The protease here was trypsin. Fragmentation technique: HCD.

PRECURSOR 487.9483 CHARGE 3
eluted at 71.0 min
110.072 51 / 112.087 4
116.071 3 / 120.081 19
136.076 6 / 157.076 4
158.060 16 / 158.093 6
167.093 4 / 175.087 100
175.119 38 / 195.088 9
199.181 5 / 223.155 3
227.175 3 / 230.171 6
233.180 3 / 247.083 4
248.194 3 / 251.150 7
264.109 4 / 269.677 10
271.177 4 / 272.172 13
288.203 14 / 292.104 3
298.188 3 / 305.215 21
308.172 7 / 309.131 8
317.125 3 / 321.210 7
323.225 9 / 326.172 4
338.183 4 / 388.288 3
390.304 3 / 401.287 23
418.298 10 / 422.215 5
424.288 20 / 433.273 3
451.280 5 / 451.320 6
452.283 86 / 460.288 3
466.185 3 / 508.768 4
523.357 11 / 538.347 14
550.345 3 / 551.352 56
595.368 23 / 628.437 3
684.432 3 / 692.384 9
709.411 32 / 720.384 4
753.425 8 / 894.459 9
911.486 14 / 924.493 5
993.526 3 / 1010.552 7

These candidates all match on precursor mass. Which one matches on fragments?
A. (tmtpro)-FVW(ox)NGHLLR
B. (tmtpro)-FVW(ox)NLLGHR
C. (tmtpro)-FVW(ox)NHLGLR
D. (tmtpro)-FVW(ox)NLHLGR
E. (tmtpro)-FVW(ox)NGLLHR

Answer: A ((tmtpro)-FVW(ox)NGHLLR).

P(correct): 0.90
Annotated peaks:
175.119 → y1
288.203 → y2
401.287 → y3
538.347 → y4
269.677 → y4++
595.368 → y5
298.188 → y5++
709.411 → y6
911.486 → y7
1010.552 → y8
452.283 → b1
551.352 → b2
753.425 → b3
924.493 → b5
158.093 → y1-NH3
271.177 → y2-NH3
692.384 → y6-NH3
894.459 → y7-NH3
993.526 → y8-NH3
424.288 → a1
523.357 → a2
167.093 → int GH-CO
195.088 → int GH
199.181 → int LL-CO
223.155 → int HL-CO
227.175 → int LL
251.150 → int HL
308.172 → int GHL
309.131 → int NGH
317.125 → int W(ox)N
422.215 → int NGHL
110.072 → immonium H
112.087 → immonium R-NH3
120.081 → immonium F
305.215 → intact tag